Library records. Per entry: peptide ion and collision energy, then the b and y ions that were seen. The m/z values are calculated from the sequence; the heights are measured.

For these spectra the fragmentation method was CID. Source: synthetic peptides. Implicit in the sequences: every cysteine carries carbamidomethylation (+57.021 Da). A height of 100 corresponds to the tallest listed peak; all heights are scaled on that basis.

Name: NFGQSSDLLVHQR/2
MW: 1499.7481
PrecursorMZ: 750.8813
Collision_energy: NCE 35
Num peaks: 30
262.1186 8 b2
303.1775 23 y2
319.1401 6 b3
383.2401 4 y6²⁺
440.2365 100 y3
440.7536 15 y7²⁺
447.1987 9 b4
484.2696 6 y8²⁺
527.7856 8 y9²⁺
534.2307 6 b5
539.3049 68 y4
591.8149 8 y10²⁺
599.7962 4 b11²⁺
620.3256 83 y11²⁺
621.2627 6 b6
652.3889 42 y5
663.8255 6 b12²⁺
693.8599 38 y12²⁺
736.2897 25 b7
765.4730 43 y6
849.3737 6 b8
880.4999 26 y7
962.4578 11 b9
967.5320 34 y8
1054.5640 64 y9
1061.5262 26 b10
1182.6226 11 y10
1198.5851 32 b11
1239.6440 34 y11
1326.6437 13 b12

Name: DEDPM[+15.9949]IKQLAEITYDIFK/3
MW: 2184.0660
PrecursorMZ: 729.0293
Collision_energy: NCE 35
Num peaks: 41
245.0768 4 b2
294.1812 6 y2
360.1038 8 b3
393.7053 3 y6²⁺
407.2653 4 y3
450.2473 4 y7²⁺
457.1565 3 b4
487.2184 5 b8²⁺
514.7686 7 y8²⁺
522.2922 18 y4
543.7604 15 b9²⁺
550.2871 2 y9²⁺
579.2790 38 b10²⁺
604.1919 6 b5
606.8292 5 y10²⁺
643.8003 86 b11²⁺
670.8585 2 y11²⁺
685.3555 66 y5
700.3423 89 b12²⁺
717.2760 29 b6
734.9059 2 y12²⁺
750.8661 55 b13²⁺
786.4033 100 y6
791.4480 5 y13²⁺
832.3978 7 b14²⁺
845.3710 4 b7
864.9657 3 y14²⁺
889.9113 7 b15²⁺
899.4873 50 y7
913.4921 44 y15²⁺
946.4533 16 b16²⁺
971.0056 34 y16²⁺
973.4295 10 b8
1019.9875 15 b17²⁺
1028.5299 47 y8
1035.5269 2 y17²⁺
1086.5135 7 b9
1099.5670 21 y9
1157.5507 11 b10
1212.6511 3 y10
1286.5933 8 b11

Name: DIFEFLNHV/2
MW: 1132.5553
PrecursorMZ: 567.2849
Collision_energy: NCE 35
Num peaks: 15
229.1183 30 b2
255.1452 5 y2
369.1881 29 y3
376.1867 17 b3
453.2294 72 y7²⁺
482.2722 32 y4
505.2293 29 b4
508.7455 80 b8²⁺
629.3406 53 y5
652.2977 21 b5
758.3832 37 y6
765.3818 23 b6
879.4247 3 b7
905.4516 100 y7
1016.4836 18 b8

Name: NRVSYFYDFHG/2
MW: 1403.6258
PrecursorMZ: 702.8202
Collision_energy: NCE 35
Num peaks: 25
213.0982 7 y2
271.1513 3 b2
360.1666 26 y3
370.2197 3 b3
384.1954 3 b6²⁺
393.1663 3 y6²⁺
457.2518 51 b4
465.7271 3 b7²⁺
475.1936 7 y4
518.2140 9 y8²⁺
523.2405 4 b8²⁺
567.7482 9 y9²⁺
596.7747 6 b9²⁺
620.3151 12 b5
638.2569 13 y5
645.7988 9 y10²⁺
665.3042 59 b10²⁺
767.3835 13 b6
785.3253 6 y6
930.4468 14 b7
948.3887 6 y7
1035.4207 4 y8
1045.4738 100 b8
1134.4891 4 y9
1192.5422 70 b9

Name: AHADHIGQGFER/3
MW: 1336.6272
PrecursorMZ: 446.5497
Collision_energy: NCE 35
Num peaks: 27
175.1190 10 y1
209.1033 31 b2
226.1186 2 y3²⁺
266.6168 10 b5²⁺
280.1404 4 b3
304.1616 3 y2
318.6586 6 y5²⁺
323.1588 14 b6²⁺
347.1694 1 y6²⁺
351.6695 17 b7²⁺
395.1674 7 b4
403.7114 15 y7²⁺
415.6988 15 b8²⁺
451.2299 2 y3
472.2408 9 y8²⁺
508.2514 29 y4
517.7438 5 b10²⁺
529.7543 9 y9²⁺
532.2263 63 b5
565.2729 100 y10²⁺
582.2651 18 b11²⁺
633.8024 4 y11²⁺
636.3100 13 y5
645.3104 4 b6
693.3315 65 y6
702.3318 3 b7
806.4155 6 y7

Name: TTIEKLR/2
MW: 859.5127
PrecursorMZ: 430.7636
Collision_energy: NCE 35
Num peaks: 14
175.1190 22 y1
203.1026 20 b2
288.2030 13 y2
316.1867 2 b3
329.7159 100 y5²⁺
343.7078 2 b6²⁺
380.2398 42 y6²⁺
416.2980 36 y3
445.2293 5 b4
545.3406 74 y4
573.3243 3 b5
658.4246 96 y5
686.4083 6 b6
759.4723 2 y6

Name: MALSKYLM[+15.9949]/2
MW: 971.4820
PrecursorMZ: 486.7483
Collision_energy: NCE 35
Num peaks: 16
166.0532 7 y1
203.0849 42 b2
279.1373 3 y2
316.1689 26 b3
385.7095 13 y6²⁺
403.2010 7 b4
404.2253 2 b7²⁺
421.2280 3 y7²⁺
442.2006 5 y3
531.2960 3 b5
570.2956 11 y4
657.3276 65 y5
694.3593 3 b6
770.4117 100 y6
807.4433 16 b7
841.4488 26 y7

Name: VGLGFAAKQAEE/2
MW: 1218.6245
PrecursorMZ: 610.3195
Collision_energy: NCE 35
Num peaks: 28
270.1812 5 b3
277.1030 7 y2
327.2027 7 b4
348.1401 5 y3
372.7238 5 b8²⁺
373.6876 1 y7²⁺
436.7531 3 b9²⁺
447.2218 6 y8²⁺
472.2716 15 b10²⁺
474.2711 23 b5
475.7325 8 y9²⁺
476.1987 9 y4
532.2745 15 y10²⁺
536.7929 100 b11²⁺
545.3082 32 b6
560.7853 11 y11²⁺
604.2937 10 y5
616.3453 15 b7
675.3308 39 y6
744.4403 15 b8
746.3679 55 y7
872.4988 20 b9
893.4363 19 y8
943.5359 53 b10
950.4578 26 y9
1063.5419 3 y10
1072.5786 32 b11
1120.5634 2 y11

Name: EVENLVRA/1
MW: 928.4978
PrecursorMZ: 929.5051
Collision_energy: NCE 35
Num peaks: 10
345.2245 3 y3
358.1609 2 b3
458.3085 3 y4
472.2038 4 b4
572.3515 100 y5
585.2878 8 b5
684.3563 10 b6
701.3940 7 y6
800.4625 62 y7
840.4574 72 b7

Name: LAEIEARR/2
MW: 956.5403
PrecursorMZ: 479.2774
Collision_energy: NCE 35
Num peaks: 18
175.1190 59 y1
185.1284 35 b2
266.1535 3 y4²⁺
314.1711 42 b3
322.6956 100 y5²⁺
331.2201 5 y2
387.2169 29 y6²⁺
392.2216 3 b7²⁺
402.2572 52 y3
422.7354 48 y7²⁺
427.2551 17 b4
531.2997 24 y4
556.2977 11 b5
627.3348 35 b6
644.3839 12 y5
773.4265 8 y6
783.4359 53 b7
844.4636 3 y7

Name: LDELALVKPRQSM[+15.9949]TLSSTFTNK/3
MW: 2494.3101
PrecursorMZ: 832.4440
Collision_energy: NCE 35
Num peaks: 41
261.1557 2 y2
358.1609 14 b3
362.2034 3 y3
471.2449 6 b4
509.2718 5 y4
542.2820 12 b5
568.3453 2 b10²⁺
573.2790 2 y10²⁺
610.3195 8 y5
616.7950 3 y11²⁺
632.3746 3 b11²⁺
655.3661 12 b6
675.8906 18 b12²⁺
680.8243 3 y12²⁺
697.3515 6 y6
749.4083 11 b13²⁺
754.4345 20 b7
758.8749 12 y13²⁺
784.3835 12 y7
799.9322 5 b14²⁺
807.4012 82 y14²⁺
856.4742 5 b15²⁺
871.4487 73 y15²⁺
882.5295 5 b8
897.4677 5 y8
899.9902 3 b16²⁺
920.9829 74 y16²⁺
943.5062 3 b17²⁺
977.5250 73 y17²⁺
979.5823 3 b9
994.0301 5 b18²⁺
998.5153 100 y9
1013.0435 64 y18²⁺
1067.5643 8 b19²⁺
1069.5856 11 y19²⁺
1118.0881 6 b20²⁺
1134.1068 5 y20²⁺
1135.6833 3 b10
1145.5507 2 y10
1175.1096 6 b21²⁺
1191.6204 5 y21²⁺

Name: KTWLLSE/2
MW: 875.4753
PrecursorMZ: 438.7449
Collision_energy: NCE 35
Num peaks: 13
148.0604 17 y1
230.1499 6 b2
235.0925 73 y2
321.7023 2 b5²⁺
348.1765 21 y3
365.2183 6 b6²⁺
416.2292 14 b3
461.2606 10 y4
529.3133 26 b4
642.3973 100 b5
647.3399 10 y5
729.4294 30 b6
748.3876 1 y6